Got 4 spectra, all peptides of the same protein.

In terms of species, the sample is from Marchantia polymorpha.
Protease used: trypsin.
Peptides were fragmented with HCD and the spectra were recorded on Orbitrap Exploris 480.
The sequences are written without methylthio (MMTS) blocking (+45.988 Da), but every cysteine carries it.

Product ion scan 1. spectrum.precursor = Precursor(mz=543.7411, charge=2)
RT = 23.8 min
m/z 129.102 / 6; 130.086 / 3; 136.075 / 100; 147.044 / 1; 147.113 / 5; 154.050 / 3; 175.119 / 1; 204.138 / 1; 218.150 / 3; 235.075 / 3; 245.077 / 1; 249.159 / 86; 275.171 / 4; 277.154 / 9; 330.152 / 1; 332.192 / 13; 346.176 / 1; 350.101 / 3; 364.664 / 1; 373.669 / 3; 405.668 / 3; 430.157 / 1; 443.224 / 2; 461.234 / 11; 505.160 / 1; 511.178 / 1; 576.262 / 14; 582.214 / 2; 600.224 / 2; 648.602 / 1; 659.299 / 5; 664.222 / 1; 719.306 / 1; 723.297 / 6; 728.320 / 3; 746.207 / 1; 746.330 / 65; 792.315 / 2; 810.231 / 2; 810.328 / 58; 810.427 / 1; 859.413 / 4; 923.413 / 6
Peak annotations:
y_1 +K: 147.11
y_2 +A: 218.15
y_3 +G: 275.17
y_4 +G: 332.19
y_5 +E: 461.23
y_6 +D: 576.26
y_7 +M(ox): 723.30
y_8 +S: 810.33
y_8 2+: 405.67
y_9 +I: 923.41
b_2 +YI: 277.15
y_1-H2O: 129.10
y_1-NH3: 130.09
y_5-H2O: 443.22
y_7-CH4SO: 659.30
y_8-CH4SO: 746.33
y_8-H2O: 792.32
y_8-CH4SO 2+: 373.67
y_9-CH4SO: 859.41
b_3-H2O: 346.18
a_2: 249.16
int(SM(ox)): 235.08
int(DE): 245.08
int(SM(ox)D): 350.10
immonium Y: 136.08
Match: YISM(ox)DEGGAK (99%)

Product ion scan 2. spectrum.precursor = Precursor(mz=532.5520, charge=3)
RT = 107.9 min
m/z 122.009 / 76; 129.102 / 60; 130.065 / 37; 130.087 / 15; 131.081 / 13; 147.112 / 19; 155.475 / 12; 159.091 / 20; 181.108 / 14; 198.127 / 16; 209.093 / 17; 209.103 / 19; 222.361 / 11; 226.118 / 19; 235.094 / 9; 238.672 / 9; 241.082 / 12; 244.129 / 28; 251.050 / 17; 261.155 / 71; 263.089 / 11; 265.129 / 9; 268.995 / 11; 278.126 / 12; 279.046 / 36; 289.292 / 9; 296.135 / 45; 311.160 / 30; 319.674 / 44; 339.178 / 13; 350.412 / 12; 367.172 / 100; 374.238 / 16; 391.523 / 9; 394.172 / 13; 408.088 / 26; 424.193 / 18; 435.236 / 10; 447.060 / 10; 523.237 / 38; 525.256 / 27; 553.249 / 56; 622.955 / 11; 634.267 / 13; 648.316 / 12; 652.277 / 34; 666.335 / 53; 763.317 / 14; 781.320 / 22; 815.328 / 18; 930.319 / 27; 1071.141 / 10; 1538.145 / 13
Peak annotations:
y_1 +K: 147.11
y_2 +N: 261.16
y_2 2+: 131.08
y_3 +L: 374.24
y_4 +C: 523.24
y_5 +E: 652.28
y_6 +E: 781.32
y_7 +C: 930.32
b_3 +SAH: 296.14
b_4 +A: 367.17
b_5 +W: 553.25
b_6 +L: 666.34
b_7 +C: 815.33
y_1-H2O: 129.10
y_1-NH3: 130.09
y_2-NH3: 244.13
y_5-H2O: 634.27
y_6-H2O: 763.32
b_3-H2O: 278.13
b_6-H2O: 648.32
a_4: 339.18
a_5: 525.26
int(AH-CO): 181.11
int(AH): 209.10
int(LC-CO): 235.09
int(CE-CO): 251.05
int(LC): 263.09
int(CE): 279.05
int(CEE): 408.09
immonium W: 159.09
Match: SAHAWLCEECLNK (99%)

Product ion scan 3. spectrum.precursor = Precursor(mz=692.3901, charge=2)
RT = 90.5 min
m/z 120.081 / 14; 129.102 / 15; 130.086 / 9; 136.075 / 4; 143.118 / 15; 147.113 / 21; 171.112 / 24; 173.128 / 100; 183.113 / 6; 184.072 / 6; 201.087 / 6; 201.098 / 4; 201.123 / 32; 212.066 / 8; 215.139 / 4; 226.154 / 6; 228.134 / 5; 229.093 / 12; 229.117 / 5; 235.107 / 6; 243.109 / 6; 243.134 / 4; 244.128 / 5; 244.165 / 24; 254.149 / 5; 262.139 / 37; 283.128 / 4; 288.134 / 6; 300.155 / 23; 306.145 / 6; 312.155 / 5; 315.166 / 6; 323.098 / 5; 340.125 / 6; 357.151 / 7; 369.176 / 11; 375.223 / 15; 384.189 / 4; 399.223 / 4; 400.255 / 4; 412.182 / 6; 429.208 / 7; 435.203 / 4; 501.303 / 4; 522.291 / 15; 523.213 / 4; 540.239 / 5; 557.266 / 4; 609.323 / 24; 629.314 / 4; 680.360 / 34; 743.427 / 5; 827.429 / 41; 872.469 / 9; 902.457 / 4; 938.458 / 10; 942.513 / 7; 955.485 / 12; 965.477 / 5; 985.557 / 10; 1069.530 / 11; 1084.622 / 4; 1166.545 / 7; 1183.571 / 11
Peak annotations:
y_1 +K: 147.11
y_2 +P: 244.17
y_4 +GV: 400.26
y_5 +T: 501.30
y_7 +EI: 743.43
y_8 +E: 872.47
y_9 +L: 985.56
y_10 +V: 1084.62
b_2 +VA: 171.11
b_3 +E: 300.16
b_4 +V: 399.22
y_1-H2O: 129.10
y_1-NH3: 130.09
y_2-H2O: 226.15
a_2: 143.12
int(GVP): 254.15
Match: VAEVLEEITGVPK (99%)
Apparently also in the isolation window: SLNNQFASFIDK (2+, m/z 692.35): b_2 201.12, y_2 262.14, b_3 315.17, y_3 375.22, b_4 429.21, y_4 522.29, b_5 557.27, y_5 609.32, y_6 680.36, y_7 827.43, y_8 955.49, y_9 1069.53, y_10 1183.57

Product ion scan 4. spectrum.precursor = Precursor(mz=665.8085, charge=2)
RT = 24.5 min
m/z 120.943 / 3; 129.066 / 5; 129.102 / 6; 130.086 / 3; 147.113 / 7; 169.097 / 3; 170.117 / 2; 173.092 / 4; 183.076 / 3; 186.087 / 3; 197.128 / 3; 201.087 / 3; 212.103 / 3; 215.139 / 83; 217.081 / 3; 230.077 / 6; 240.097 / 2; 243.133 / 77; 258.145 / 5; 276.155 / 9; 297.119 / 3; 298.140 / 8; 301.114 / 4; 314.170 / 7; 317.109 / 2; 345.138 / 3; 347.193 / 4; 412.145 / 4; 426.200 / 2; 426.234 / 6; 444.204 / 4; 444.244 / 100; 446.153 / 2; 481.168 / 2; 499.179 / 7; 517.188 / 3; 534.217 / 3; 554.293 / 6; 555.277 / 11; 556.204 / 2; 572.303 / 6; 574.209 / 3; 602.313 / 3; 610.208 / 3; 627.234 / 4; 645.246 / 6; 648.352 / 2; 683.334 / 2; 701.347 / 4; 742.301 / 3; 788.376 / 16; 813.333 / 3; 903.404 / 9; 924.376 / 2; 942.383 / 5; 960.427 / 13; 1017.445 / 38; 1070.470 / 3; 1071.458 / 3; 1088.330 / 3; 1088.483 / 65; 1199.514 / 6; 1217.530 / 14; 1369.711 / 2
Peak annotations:
y_1 +K: 147.11
y_2 +E: 276.16
y_3 +A: 347.19
y_4 +P: 444.24
y_5 +Q: 572.30
y_6 +E: 701.35
y_7 +S: 788.38
y_8 +D: 903.40
y_9 +G: 960.43
y_10 +G: 1017.45
y_11 +A: 1088.48
y_12 +E: 1217.53
b_2 +IE: 243.13
b_3 +A: 314.17
y_1-H2O: 129.10
y_1-NH3: 130.09
y_2-H2O: 258.15
y_4-H2O: 426.23
y_5-H2O: 554.29
y_5-NH3: 555.28
y_6-H2O: 683.33
y_11-H2O: 1070.47
y_11-NH3: 1071.46
y_12-H2O: 1199.51
a_2: 215.14
int(AG): 129.07
int(PA): 169.10
int(EA-CO): 173.09
int(EA-H2O): 183.08
int(AGG): 186.09
int(EA): 201.09
int(SE): 217.08
int(GGD): 230.08
int(PAE): 298.14
int(AGGD): 301.11
int(GGDS): 317.11
int(SEQ): 345.14
int(EQPA): 426.20
Match: IEAGGDSEQPAEK (99%)

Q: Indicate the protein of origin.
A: COR domain-containing protein (Mp_1g27080, A0AAF6AUR5).